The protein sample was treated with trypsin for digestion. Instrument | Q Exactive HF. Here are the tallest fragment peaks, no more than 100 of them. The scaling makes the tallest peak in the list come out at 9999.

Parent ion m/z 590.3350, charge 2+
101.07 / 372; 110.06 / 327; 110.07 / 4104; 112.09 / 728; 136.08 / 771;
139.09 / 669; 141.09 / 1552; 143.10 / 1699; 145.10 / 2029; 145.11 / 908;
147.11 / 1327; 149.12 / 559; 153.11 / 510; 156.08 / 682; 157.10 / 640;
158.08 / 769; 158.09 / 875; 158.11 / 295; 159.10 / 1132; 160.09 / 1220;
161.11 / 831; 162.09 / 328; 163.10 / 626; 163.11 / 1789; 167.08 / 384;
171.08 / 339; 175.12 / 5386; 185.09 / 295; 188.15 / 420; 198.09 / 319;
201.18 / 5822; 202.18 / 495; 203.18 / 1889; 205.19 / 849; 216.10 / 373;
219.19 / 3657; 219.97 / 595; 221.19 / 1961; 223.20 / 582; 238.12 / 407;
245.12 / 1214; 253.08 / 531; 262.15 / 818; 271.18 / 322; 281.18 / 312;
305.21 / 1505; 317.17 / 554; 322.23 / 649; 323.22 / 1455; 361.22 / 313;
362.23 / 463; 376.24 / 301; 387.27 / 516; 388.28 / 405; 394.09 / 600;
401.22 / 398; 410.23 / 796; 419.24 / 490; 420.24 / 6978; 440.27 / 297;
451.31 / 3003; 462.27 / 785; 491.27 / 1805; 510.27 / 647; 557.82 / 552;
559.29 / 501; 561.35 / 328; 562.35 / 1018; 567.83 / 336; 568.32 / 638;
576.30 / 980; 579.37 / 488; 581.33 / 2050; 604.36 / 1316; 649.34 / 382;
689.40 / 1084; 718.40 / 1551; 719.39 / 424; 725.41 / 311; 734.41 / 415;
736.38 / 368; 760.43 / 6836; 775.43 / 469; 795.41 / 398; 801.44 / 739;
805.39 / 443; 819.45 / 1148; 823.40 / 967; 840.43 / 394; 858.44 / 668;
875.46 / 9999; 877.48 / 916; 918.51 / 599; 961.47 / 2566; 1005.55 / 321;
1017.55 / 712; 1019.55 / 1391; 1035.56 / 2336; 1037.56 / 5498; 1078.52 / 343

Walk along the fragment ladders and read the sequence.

For precursor m/z 590.3350 and charge 2+: neutral mass 1178.655 Da.

For the y series, read from the C-terminus and start from water plus a proton (19.018):
y1 175.12: +156.10 = R
y2 262.15: +87.03 = S
y3 361.22: +99.07 = V
y4 462.27: +101.05 = T
y6 689.40: +227.13 = a mass that would fit A + R, or L/I + N, or Q + V
y7 760.43: +71.03 = A
Remaining mass between the last y ion and MH+: 419.23 = D with the terminal +304.21

b series (read from the N-terminus; start 1.007, a proton):
b1 420.24: +419.23 = D with the terminal +304.21
b2 491.27: +71.03 = A
b3 604.36: +113.09 = L/I
b4 718.40: +114.04 = N
b5 819.45: +101.05 = T
b6 918.51: +99.06 = V
b7 1005.55: +87.04 = S
Interval from the last b ion to the full peptide (MH+ less H2O): 156.10 = R

The spectrum is assigned to (itraq8)-DALNTVSR, calculated mass 1178.656 Da. Note that the steps do not separate L from I.

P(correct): 99%
Ions assigned:
  420.24 b(1)
  760.43 y(7)
  175.12 y(1)
  581.33 prec-H2O++
  491.27 b(2)
  718.40 b(4)
  604.36 b(3)
  245.12 y(2)-NH3
  819.45 b(5)
  689.40 y(6)
  158.09 y(1)-NH3
  262.15 y(2)
  462.27 y(4)
  801.44 b(5)-H2O
  112.09 imm R-NH3
  918.51 b(6)
  559.29 y(5)-NH3
  1005.55 b(7)
  361.22 y(3)